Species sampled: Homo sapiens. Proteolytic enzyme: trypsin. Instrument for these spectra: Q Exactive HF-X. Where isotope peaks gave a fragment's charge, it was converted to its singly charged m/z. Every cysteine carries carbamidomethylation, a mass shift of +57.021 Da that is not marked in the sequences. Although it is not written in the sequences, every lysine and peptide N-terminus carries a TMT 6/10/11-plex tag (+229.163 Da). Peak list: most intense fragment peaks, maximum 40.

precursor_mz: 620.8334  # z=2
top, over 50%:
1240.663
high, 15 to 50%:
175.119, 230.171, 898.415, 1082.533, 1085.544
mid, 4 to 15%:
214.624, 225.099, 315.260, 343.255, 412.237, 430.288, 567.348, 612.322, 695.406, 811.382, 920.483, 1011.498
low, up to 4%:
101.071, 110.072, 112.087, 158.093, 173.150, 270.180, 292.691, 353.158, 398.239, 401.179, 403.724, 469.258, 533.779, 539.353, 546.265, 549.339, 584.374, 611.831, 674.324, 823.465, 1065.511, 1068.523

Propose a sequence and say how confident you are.
1) ISHQQNER (99%)

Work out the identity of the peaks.
m/z 1240.66: precursor
m/z 230.17: whole tag
m/z 175.12: y1
m/z 898.42: y7
m/z 695.41: b4
m/z 567.35: b3
m/z 343.26: b1
m/z 430.29: b2
m/z 315.26: a1
m/z 612.32: precursor-NH3²⁺
m/z 412.24: b5²⁺
m/z 920.48: b6-NH3
m/z 811.38: y6
m/z 401.18: y3-NH3
m/z 469.26: b6²⁺
m/z 539.35: a3
m/z 112.09: immonium R-NH3
m/z 158.09: y1-NH3
m/z 611.83: precursor-H2O²⁺
m/z 674.32: y5
m/z 823.47: b5
m/z 110.07: immonium H
m/z 101.07: immonium Q
m/z 546.27: y4
m/z 533.78: b7²⁺
m/z 353.16: internal SHQ
m/z 549.34: b3-H2O
m/z 403.72: b5-NH3²⁺

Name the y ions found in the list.
y1, y4, y5, y6 and y7.

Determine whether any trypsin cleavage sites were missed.
Zero.